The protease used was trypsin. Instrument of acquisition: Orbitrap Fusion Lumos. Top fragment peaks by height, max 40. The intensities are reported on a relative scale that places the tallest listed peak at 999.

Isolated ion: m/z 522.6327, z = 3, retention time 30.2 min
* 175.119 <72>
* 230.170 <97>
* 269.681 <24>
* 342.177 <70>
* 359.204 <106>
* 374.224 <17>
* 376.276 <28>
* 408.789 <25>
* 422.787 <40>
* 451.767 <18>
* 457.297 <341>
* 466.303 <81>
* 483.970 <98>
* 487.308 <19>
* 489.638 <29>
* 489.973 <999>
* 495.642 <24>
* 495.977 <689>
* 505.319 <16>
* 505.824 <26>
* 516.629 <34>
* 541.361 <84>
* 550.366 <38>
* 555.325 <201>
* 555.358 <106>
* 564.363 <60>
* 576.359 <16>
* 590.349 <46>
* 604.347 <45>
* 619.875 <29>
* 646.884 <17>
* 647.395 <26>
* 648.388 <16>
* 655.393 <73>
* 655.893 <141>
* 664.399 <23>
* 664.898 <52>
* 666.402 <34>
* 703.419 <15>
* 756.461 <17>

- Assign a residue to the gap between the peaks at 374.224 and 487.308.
  The gap is 113.084, which matches leucine or isoleucine (L/I), residue mass 113.084.

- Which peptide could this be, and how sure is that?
  #1 (+229.16)-SGLK(+229.16)S(+79.97)PVPSR 99%

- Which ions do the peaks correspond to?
  489.973 parent-H3PO4+++
457.297 b5-H3PO4++
555.325 y5
359.204 y3
555.358 b7-H3PO4++
230.170 whole tag
175.119 y1
342.177 y3-NH3
604.347 b7++
422.787 b4++
516.629 parent-H2O+++
647.395 b9-H3PO4++
505.824 b6-H3PO4++
487.308 b3
374.224 b2
576.359 y9-H3PO4++

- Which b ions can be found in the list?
  b2, b3, b4 and b7.

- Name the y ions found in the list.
  y1, y3 and y5.

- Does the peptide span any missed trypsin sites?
  1 left uncut: after K4.